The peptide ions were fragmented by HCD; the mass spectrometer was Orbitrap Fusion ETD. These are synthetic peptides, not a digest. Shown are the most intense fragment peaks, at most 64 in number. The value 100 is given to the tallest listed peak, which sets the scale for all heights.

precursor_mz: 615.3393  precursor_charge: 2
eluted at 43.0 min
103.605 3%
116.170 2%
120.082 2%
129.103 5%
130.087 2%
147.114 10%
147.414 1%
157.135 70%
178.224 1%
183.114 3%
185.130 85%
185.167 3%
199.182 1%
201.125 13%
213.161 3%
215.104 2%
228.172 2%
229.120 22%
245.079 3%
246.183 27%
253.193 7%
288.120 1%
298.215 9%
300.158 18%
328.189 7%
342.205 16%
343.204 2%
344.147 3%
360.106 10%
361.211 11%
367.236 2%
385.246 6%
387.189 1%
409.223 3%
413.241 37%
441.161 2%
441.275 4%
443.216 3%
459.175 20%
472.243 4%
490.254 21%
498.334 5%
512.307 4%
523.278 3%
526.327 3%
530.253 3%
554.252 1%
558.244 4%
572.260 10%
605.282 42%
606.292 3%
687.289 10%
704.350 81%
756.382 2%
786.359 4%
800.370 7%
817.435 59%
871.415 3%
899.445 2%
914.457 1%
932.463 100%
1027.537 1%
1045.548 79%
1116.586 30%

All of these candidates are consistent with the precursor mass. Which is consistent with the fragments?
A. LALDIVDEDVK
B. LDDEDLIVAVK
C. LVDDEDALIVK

Best fit: A
In terms of matched b and y ions, the counts are 16 for A, 5 for B and 9 for C.

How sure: 0.99
What each peak is:
129.103,y1-H2O
130.087,y1-NH3
147.114,y1
157.135,a2
185.130,b2
185.167,int IV-CO
201.125,int LD-CO
213.161,int IV
215.104,int VD
228.172,y2-H2O
229.120,int LD
245.079,int DE
246.183,y2
298.215,b3
300.158,int ALD
328.189,int DIV
342.205,int LDI
343.204,y3-H2O
344.147,int VDE
360.106,int DED
361.211,y3
385.246,a4
409.223,y7++
413.241,b4
441.275,int LDIV
443.216,int DIVD
459.175,int VDED
472.243,y4-H2O
490.254,y4
498.334,a5
523.278,y9++
526.327,b5
605.282,y5
606.292,y5 isotope
704.350,y6
817.435,y7
914.457,y8-H2O
932.463,y8
1027.537,y9-H2O
1045.548,y9
1116.586,y10